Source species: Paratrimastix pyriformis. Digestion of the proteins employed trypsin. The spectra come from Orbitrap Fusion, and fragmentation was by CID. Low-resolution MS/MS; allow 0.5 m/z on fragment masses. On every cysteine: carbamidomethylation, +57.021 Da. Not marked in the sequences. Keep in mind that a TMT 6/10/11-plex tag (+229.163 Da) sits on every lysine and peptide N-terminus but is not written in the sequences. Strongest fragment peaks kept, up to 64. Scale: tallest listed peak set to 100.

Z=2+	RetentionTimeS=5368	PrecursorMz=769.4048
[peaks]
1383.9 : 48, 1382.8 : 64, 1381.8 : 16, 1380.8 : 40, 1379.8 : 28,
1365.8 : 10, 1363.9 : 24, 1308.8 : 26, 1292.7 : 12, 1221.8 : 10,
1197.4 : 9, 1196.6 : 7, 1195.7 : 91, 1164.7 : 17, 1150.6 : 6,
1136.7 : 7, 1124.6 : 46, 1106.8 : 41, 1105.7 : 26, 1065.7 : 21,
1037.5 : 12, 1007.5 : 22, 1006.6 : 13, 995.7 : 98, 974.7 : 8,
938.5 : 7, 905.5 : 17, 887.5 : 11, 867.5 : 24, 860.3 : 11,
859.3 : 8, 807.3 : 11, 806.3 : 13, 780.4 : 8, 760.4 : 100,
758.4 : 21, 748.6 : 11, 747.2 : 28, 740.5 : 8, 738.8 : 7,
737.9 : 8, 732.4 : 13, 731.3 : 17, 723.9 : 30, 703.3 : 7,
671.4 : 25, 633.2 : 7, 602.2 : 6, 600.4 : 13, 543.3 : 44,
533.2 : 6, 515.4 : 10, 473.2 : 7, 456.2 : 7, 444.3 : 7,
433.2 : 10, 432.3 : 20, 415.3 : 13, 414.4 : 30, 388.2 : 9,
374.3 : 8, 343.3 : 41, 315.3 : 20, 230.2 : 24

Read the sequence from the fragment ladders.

The precursor at m/z 769.4048 with charge 2+ has a neutral mass of 1536.795 Da.

Reading the y ions from the C-terminus, with water plus a proton (19.018) as the start:
y? 374.3: +355.3 = a stretch of undetermined residues
y? 473.2: +98.9 = V
y? 633.2: +160.0 = C(+57.02)
y? 780.4: +147.2 = F
y? 867.5: +87.1 = S
y? 938.5: +71.0 = A
y? 995.7: +57.2 = G
y? 1124.6: +128.9 = E
y? 1195.7: +71.1 = A
The gap from the last y ion to the whole peptide (MH+) is 342.1, which corresponds to L/I with the terminal +229.16

b series, N-terminal end first, starting from the mass of a proton (1.007):
b1 343.3: +342.3 = L/I with the terminal +229.16
b2 414.4: +71.1 = A
b3 543.3: +128.9 = E
b4 600.4: +57.1 = G
b5 671.4: +71.0 = A
b6 758.4: +87.0 = S
b7 905.5: +147.1 = F
b8 1065.7: +160.2 = C(+57.02)
b9 1164.7: +99.0 = V
b10 1221.8: +57.1 = G
b11 1292.7: +70.9 = A
b12 1363.9: +71.2 = A
Mass difference, last b ion to MH+ minus H2O: 155.9 = R

The matched peptide is LAEGASFCVGAAR, calculated mass 1536.792 Da. These steps cannot tell L from I.

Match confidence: secure, 99%
Ion assignments:
a1+ 315.3
b1+ 343.3
y4+ 374.3
b2+ 414.4
y5-NH3+ 456.2
y5+ 473.2
a3+ 515.4
b3+ 543.3
b4+ 600.4
y6+ 633.2
b5+ 671.4
b6-H2O+ 740.5
b6+ 758.4
parent-H2O++ 760.4
y7+ 780.4
y8+ 867.5
b7-H2O+ 887.5
b7+ 905.5
y9+ 938.5
y10+ 995.7
b8+ 1065.7
y11+ 1124.6
a9+ 1136.7
b9+ 1164.7
y12+ 1195.7
y12+ 13C 1196.6
b10+ 1221.8
b11+ 1292.7
b12+ 1363.9